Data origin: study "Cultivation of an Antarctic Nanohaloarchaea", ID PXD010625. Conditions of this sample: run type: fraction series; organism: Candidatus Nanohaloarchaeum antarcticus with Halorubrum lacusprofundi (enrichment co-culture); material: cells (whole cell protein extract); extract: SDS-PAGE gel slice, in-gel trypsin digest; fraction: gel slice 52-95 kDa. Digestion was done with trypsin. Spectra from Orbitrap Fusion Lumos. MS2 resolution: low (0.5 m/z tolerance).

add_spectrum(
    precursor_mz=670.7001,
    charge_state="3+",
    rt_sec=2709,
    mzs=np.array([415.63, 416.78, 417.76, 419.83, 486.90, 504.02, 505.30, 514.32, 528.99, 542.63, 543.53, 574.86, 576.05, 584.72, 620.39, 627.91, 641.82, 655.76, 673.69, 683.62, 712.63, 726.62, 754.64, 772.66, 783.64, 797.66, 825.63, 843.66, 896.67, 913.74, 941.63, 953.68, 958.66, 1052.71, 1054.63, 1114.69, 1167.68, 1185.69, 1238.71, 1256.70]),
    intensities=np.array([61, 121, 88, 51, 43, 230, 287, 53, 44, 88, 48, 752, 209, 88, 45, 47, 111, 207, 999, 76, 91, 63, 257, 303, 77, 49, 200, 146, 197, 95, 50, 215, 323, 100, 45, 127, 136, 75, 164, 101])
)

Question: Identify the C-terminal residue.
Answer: R, that is, arginine.

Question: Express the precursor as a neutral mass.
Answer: 2009.078 Da [(m/z − 1.00728) × 3].

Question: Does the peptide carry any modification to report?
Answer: Negative.

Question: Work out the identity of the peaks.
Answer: y7 673.69; y8 772.66; y9 843.66; y10 958.66; y12 1114.69; y13 1185.69; y14 1256.70; y19^2+ 913.74; b5 542.63; b8 825.63; b9 896.67; b10 953.68; b11 1052.71; b12 1167.68; b13 1238.71; y10-17 941.63; a8 797.66; b12^2+ or y13-18^2+ 584.72; b7 or b16^2+ 754.64

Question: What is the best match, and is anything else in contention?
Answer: ALIDELVAAGVDAVVASPGSR (near certain, 99%)